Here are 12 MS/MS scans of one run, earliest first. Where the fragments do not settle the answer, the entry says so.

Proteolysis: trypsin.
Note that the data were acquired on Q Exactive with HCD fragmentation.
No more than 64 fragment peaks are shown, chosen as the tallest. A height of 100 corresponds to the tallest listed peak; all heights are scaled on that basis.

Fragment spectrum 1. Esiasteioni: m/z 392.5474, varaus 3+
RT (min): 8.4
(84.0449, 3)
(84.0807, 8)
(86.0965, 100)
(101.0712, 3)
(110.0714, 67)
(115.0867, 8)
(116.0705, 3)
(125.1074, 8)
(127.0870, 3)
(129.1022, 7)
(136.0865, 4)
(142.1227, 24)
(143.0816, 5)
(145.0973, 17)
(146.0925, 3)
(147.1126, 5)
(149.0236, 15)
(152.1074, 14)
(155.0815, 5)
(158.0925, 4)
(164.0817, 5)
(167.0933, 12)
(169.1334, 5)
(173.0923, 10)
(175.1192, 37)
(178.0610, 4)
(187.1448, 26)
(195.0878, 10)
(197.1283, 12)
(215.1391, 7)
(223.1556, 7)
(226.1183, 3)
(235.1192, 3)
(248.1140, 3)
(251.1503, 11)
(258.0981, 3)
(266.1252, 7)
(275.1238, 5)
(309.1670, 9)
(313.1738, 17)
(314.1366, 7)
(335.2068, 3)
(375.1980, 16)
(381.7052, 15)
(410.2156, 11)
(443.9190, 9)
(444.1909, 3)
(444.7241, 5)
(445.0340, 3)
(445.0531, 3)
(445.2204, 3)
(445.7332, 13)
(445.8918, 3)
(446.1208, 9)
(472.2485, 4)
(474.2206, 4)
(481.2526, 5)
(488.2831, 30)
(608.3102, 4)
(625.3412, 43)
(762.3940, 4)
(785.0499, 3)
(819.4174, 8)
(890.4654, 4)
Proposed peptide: LTAAQ[Deamidated]KQTGEK (20%); or LTAAQKQ[Deamidated]TGEK (15%)
What each peak is (first sequence): imm(E-H2O) 84.0449, imm(K-NH3) 84.0807, imm(L/I) 86.0965, imm(Q) 101.0712, y1-H2O 129.1022, y1 147.1126, y3^2+ 167.0933, a2 187.1448, b2-H2O 197.1283, b2 215.1391, y7^2+ 410.2156, y8^2+ 445.7332, y9-H2O^2+ 472.2485, y9^2+ 481.2526, y7 819.4174, y8 890.4654

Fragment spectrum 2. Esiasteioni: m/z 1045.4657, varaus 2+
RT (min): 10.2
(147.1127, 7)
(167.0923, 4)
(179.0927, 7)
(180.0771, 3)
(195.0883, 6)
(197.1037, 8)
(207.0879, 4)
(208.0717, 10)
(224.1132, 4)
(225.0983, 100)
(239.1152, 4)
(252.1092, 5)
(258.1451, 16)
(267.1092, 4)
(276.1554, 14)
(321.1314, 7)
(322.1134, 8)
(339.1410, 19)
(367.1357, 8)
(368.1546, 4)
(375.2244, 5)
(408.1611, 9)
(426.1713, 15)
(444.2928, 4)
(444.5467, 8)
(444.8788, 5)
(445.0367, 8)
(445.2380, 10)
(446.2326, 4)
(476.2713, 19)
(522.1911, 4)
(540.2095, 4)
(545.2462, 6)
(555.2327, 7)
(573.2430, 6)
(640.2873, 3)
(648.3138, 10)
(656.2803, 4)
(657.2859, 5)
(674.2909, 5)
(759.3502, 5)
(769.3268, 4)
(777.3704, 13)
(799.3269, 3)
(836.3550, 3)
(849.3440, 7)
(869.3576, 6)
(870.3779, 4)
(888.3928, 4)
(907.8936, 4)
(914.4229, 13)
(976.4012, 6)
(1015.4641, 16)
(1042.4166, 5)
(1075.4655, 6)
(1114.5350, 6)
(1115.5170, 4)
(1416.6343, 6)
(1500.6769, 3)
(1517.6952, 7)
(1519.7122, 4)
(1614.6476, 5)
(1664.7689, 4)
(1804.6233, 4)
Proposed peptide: SHNSFTC[Propionamide]QVTHEGDTVEK (75%)
What each peak is: y1 147.1127, a2 197.1037, b2-H2O 207.0879, int HN-CO 224.1132, b2 225.0983, int TH 239.1152, int HN 252.1092, y2-H2O 258.1451, int HE 267.1092, y2 276.1554, b3-H2O 321.1314, b3-NH3 322.1134, b3 339.1410, int THE 368.1546, y3 375.2244, b4-H2O 408.1611, b4 426.1713, y4 476.2713, a5 545.2462, b5-H2O 555.2327, b5 573.2430, y6 648.3138, b6-H2O 656.2803, b11^2+ 657.2859, b6 674.2909, y13^2+ 759.3502, y7 777.3704, b14-NH3^2+ 799.3269, b15-H2O^2+ 849.3440, b16^2+ 907.8936, y8 914.4229, b8 976.4012, y9 1015.4641, b9 1075.4655, y10 1114.5350, y12 1416.6343, y13-NH3 1500.6769, y13 1517.6952, b14 1614.6476, y14 1664.7689

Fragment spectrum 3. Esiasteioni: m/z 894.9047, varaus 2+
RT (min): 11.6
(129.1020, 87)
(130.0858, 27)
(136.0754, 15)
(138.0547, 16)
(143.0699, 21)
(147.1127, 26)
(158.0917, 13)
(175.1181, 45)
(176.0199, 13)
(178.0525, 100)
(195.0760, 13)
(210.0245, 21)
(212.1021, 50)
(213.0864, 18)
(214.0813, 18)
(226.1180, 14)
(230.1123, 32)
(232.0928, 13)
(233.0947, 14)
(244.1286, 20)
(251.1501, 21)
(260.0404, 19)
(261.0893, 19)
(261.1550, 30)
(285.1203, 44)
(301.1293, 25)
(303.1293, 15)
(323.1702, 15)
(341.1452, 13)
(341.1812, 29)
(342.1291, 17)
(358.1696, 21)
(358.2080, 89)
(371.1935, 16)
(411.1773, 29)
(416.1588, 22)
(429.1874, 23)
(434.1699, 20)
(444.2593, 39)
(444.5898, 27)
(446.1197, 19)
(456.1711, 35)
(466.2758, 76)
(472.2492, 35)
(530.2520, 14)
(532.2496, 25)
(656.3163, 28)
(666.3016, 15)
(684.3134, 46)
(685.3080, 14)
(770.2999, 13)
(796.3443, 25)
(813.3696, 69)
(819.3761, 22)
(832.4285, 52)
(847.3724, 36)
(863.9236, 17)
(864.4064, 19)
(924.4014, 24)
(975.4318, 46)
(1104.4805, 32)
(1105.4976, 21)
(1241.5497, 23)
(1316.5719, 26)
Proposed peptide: SGSAMLHYQPEDNPNK selected as M+1 (99%)
What each peak is: y1-H2O 129.1020, y1-NH3 130.0858, imm(Y) 136.0754, y1 147.1127, int NP 212.1021, b3-H2O 214.0813, int QP 226.1180, b3 232.0928, y2-NH3 244.1286, int LH 251.1501, y2 261.1550, b4-H2O 285.1203, int HY 301.1293, b4 303.1293, y3-NH3 341.1812, int PED 342.1291, y3 358.2080, b5-H2O 416.1588, int HYQ 429.1874, b5 434.1699, int PEDN 456.1711, y4 472.2492, a7 656.3163, b7-H2O 666.3016, b7 684.3134, y7-NH3 796.3443, y7 813.3696, a8 819.3761, b8 847.3724, y8-NH3 924.4014, b9 975.4318, y9 1104.4805, y10 1241.5497

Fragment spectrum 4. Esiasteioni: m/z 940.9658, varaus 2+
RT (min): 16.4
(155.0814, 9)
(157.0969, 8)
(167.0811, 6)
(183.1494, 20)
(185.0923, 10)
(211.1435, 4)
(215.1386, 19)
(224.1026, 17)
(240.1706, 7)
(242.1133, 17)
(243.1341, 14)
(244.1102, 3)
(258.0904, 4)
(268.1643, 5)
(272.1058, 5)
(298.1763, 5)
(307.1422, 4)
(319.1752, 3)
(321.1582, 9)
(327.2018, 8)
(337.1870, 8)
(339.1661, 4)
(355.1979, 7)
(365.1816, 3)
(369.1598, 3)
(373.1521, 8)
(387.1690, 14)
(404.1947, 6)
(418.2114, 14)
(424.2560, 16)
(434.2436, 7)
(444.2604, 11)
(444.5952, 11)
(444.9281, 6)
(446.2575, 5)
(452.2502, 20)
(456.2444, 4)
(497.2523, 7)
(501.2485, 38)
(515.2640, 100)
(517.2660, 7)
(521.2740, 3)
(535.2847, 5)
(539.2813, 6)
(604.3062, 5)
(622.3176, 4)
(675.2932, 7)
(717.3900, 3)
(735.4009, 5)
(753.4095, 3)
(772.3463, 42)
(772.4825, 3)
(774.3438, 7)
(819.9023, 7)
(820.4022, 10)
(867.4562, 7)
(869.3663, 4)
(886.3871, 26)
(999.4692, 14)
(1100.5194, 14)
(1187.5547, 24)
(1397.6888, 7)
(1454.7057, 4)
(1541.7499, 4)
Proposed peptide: LEPSGPISTINPC[Carbamidomethyl]PPC[Propionamide]K (75%)
What each peak is: int GP 155.0814, int PS-CO 157.0969, int PS-H2O 167.0811, int PI-CO 183.1494, int PS 185.0923, int PI 211.1435, a2 215.1386, int PSG-H2O 224.1026, int PSG 242.1133, b2 243.1341, int PC[Propionamide]-CO 244.1102, int PC[Carbamidomethyl] 258.0904, int GPI 268.1643, int PC[Propionamide] 272.1058, int PIS 298.1763, y2 321.1582, int PSGP 339.1661, int SGPI 355.1979, int PPC[Propionamide] 369.1598, y3 418.2114, int PSGPI 452.2502, y4-H2O 497.2523, y4 515.2640, int PSGPIS 539.2813, y5 675.2932, y6 772.3463, y15^2+ 819.9023, y15^2+ iso1 820.4022, y7-NH3 869.3663, y7 886.3871, y8 999.4692, y9 1100.5194, y10 1187.5547, y12 1397.6888, y13 1454.7057, y14 1541.7499

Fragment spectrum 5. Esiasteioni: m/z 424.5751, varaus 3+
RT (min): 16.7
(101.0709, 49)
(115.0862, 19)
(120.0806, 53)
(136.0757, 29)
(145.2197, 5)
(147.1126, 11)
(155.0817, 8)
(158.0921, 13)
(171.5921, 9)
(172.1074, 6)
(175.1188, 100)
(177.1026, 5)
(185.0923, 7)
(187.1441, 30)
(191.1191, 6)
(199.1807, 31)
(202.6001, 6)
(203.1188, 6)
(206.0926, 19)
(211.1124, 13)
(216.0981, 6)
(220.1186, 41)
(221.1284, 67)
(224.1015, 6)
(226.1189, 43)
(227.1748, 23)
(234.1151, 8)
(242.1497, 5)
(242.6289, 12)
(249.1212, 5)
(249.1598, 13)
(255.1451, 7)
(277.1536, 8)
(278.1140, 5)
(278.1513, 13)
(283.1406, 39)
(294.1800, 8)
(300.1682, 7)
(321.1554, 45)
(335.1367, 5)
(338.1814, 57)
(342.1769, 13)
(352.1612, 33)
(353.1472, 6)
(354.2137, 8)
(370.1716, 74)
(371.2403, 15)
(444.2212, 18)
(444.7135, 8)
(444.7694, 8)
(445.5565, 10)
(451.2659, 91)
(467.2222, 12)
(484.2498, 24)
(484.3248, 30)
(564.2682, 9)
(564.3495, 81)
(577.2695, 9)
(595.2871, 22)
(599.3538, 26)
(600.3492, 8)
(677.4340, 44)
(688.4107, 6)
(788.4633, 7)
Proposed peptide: PGQSPQLLIYR (99%)
What each peak is: imm(Q) 101.0709, imm(Y) 136.0757, b2 155.0817, y1-NH3 158.0921, y1 175.1188, int SP 185.0923, int LL-CO 199.1807, int QS 216.0981, int PQ 226.1189, int LL 227.1748, int QL 242.1497, int IY-CO 249.1598, a3 255.1451, int IY 277.1536, b3 283.1406, y2-NH3 321.1554, y2 338.1814, a4 342.1769, b4-H2O 352.1612, b4-NH3 353.1472, b4 370.1716, y3 451.2659, b5 467.2222, y4 564.3495, b6-H2O 577.2695, b6 595.2871, y5 677.4340, y6-NH3 788.4633

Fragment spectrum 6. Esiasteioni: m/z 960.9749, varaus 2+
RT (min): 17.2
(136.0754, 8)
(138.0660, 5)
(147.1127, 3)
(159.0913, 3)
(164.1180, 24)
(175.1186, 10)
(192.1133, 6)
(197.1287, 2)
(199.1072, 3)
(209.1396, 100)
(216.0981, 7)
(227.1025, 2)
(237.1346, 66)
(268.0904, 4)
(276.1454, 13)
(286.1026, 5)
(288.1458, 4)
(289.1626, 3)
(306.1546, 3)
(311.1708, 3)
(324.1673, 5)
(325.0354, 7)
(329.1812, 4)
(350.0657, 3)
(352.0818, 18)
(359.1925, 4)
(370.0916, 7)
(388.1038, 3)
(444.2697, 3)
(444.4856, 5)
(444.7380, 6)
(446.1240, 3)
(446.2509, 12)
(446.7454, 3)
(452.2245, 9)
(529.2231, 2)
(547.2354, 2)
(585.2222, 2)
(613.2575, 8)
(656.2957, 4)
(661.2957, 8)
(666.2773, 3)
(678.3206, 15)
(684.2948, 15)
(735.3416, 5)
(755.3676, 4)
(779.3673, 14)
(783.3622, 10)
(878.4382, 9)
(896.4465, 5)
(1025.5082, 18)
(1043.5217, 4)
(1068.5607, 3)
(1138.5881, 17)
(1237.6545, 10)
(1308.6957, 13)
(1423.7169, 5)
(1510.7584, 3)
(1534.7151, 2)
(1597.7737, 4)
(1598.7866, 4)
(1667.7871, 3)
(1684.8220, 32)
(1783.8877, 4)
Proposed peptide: HVSSSDAVLFVTPEYNR (99%)
What each peak is: imm(Y) 136.0754, y1 175.1186, int TP 199.1072, a2 209.1396, int PE 227.1025, b2 237.1346, y2 289.1626, b3-H2O 306.1546, b3 324.1673, y3 452.2245, b6 613.2575, a7 656.2957, y5-NH3 661.2957, b7-H2O 666.2773, y5 678.3206, b7 684.2948, a8 755.3676, y6 779.3673, b8 783.3622, y7 878.4382, b9 896.4465, y8 1025.5082, b10 1043.5217, y9 1138.5881, y10 1237.6545, y11 1308.6957, y12 1423.7169, y13 1510.7584, y14 1597.7737, y14 iso1 1598.7866, y15-NH3 1667.7871, y15 1684.8220, y16 1783.8877

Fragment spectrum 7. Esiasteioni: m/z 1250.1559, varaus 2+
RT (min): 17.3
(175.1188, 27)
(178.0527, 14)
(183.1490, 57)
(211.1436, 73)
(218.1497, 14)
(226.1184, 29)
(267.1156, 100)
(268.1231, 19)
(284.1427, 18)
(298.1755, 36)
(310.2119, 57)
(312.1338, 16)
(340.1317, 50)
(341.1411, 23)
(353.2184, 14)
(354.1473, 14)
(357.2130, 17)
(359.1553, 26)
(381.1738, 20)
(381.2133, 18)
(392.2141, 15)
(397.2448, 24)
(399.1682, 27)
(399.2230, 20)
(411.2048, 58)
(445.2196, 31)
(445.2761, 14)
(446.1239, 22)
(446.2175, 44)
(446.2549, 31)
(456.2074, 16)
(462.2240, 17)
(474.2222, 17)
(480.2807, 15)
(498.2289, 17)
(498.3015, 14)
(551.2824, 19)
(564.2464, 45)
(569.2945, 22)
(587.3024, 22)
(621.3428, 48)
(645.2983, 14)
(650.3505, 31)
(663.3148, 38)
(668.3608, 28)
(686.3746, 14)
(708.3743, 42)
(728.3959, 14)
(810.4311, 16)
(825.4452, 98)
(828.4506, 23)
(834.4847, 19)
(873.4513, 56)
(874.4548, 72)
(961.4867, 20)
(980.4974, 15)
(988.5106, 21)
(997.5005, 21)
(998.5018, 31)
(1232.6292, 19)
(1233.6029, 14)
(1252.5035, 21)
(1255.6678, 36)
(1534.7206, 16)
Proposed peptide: unassigned

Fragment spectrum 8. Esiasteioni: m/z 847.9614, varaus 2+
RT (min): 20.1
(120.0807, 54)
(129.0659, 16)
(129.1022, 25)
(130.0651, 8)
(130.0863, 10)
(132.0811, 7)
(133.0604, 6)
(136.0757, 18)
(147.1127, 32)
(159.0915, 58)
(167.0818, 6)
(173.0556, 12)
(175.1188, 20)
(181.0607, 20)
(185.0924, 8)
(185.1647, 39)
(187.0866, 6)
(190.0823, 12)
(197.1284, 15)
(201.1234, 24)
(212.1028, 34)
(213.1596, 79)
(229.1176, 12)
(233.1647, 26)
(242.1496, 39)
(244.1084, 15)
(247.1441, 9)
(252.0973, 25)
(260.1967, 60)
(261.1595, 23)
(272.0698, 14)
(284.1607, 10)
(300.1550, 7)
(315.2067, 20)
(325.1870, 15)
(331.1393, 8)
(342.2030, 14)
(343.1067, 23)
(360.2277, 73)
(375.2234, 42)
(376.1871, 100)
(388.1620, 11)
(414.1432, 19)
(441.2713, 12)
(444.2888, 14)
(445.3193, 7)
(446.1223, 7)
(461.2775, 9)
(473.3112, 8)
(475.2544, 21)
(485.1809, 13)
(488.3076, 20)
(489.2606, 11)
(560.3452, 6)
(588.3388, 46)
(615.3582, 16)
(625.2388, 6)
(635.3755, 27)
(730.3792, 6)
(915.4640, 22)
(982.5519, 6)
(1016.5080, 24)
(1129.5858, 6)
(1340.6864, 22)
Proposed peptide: no reliable match

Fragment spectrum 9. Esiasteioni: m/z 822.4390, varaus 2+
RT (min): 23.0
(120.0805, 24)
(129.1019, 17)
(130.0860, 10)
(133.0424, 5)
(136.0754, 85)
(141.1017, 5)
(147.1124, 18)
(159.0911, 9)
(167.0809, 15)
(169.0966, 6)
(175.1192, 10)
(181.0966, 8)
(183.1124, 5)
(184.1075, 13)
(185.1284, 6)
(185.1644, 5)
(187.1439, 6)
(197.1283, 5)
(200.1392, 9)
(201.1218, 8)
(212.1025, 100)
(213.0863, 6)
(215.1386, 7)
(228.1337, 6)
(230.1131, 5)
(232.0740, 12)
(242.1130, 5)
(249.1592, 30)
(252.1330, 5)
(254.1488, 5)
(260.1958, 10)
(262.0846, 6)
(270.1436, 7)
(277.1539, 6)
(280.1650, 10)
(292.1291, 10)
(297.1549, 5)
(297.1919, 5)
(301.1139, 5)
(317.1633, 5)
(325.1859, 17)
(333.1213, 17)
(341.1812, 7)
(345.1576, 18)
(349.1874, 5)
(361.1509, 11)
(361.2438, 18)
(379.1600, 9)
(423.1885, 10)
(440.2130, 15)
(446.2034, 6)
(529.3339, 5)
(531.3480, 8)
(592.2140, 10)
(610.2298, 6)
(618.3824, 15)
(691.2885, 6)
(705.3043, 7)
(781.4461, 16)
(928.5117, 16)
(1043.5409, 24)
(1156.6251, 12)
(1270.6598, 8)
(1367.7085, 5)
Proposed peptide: unassigned

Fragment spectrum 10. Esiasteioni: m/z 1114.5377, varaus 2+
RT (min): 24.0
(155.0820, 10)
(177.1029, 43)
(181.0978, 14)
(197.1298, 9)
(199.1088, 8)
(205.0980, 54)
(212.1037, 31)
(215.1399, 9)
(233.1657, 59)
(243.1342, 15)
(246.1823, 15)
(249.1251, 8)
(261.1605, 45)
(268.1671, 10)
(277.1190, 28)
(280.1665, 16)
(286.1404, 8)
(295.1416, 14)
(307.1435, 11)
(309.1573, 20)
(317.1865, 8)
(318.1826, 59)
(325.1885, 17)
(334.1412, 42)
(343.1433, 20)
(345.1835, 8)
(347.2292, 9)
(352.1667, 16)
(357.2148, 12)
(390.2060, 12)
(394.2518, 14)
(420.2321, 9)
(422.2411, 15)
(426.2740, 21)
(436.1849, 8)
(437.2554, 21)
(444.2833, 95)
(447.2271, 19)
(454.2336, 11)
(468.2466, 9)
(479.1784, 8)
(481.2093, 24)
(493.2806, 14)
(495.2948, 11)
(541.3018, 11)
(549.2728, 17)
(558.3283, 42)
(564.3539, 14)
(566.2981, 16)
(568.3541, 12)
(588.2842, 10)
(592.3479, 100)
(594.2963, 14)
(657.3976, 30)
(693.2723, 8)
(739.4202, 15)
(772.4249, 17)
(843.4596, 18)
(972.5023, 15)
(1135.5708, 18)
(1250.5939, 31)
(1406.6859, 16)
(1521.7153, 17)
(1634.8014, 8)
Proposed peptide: no reliable match

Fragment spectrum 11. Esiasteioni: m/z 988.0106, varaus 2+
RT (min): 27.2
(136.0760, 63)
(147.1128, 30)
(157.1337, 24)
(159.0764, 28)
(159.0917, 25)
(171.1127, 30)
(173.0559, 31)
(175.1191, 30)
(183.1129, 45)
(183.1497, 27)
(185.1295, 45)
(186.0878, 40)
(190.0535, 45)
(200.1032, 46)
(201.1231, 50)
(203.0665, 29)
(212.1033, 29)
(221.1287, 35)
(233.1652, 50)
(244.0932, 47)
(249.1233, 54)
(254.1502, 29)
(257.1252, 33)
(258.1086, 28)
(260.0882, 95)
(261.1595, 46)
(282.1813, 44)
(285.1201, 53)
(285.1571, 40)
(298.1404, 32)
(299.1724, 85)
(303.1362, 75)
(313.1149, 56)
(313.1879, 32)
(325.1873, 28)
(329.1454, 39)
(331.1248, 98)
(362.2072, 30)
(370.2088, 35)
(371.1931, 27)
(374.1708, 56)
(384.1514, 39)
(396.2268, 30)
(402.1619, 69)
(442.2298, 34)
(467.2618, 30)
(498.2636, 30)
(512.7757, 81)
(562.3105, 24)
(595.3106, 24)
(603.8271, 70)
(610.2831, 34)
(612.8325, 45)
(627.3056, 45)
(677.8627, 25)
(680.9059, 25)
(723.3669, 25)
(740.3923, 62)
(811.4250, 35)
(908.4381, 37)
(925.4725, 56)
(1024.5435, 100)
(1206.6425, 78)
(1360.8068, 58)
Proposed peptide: LGQAQEIANVVTFLASDGAA (90%)
What each peak is: b2 171.1127, y3-H2O 200.1032, int DGA 244.0932, int GQA 257.1252, int SDG 260.0882, int ANV 285.1571, b3 299.1724, int NVV 313.1879, int AQE 329.1454, int ASDG 331.1248, int TFL 362.2072, b4 370.2088, int QEI 371.1931, y5-H2O 402.1619, int AQEI 442.2298, b5 498.2636, b6-NH3 610.2831, b6 627.3056, b7-NH3 723.3669, b7 740.3923, b8 811.4250, b9-NH3 908.4381, b9 925.4725, b10 1024.5435, b12-H2O 1206.6425

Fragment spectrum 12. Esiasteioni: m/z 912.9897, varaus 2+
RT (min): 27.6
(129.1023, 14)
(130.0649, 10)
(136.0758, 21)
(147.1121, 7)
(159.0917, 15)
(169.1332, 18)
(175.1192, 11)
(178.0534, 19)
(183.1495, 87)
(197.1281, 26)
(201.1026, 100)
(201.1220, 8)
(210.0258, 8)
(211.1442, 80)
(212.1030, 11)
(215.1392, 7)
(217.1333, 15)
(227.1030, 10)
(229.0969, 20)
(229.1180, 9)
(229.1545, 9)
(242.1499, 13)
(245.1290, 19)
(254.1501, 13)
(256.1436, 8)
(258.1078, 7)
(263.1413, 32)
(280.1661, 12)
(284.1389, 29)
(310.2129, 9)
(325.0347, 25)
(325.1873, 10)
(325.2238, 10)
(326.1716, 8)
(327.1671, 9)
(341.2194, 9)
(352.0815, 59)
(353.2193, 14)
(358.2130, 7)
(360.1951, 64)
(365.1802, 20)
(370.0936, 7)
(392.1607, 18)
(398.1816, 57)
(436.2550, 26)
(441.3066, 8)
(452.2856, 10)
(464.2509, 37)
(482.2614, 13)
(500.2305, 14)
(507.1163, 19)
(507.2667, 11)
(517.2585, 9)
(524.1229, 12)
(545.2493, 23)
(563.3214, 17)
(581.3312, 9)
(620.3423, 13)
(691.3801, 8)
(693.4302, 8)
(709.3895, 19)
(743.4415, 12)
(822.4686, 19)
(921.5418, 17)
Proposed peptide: EPVGVVGAIVPWNFPLM (99%)
What each peak is: imm(W) 159.0917, b2 227.1030, int GAI 242.1499, int PVG 254.1501, y2 263.1413, int IVP 310.2129, b3 326.1716, int VGAI 341.2194, int PVGV 353.2193, int FPL 358.2130, y3 360.1951, b4-H2O 365.1802, int PWN 398.1816, int PVGVV 452.2856, b5-H2O 464.2509, b5 482.2614, y4 507.2667, int PWNF 545.2493, b6-H2O 563.3214, b6 581.3312, b7-H2O 620.3423, b8-H2O 691.3801, b8 709.3895, b9 822.4686, b10 921.5418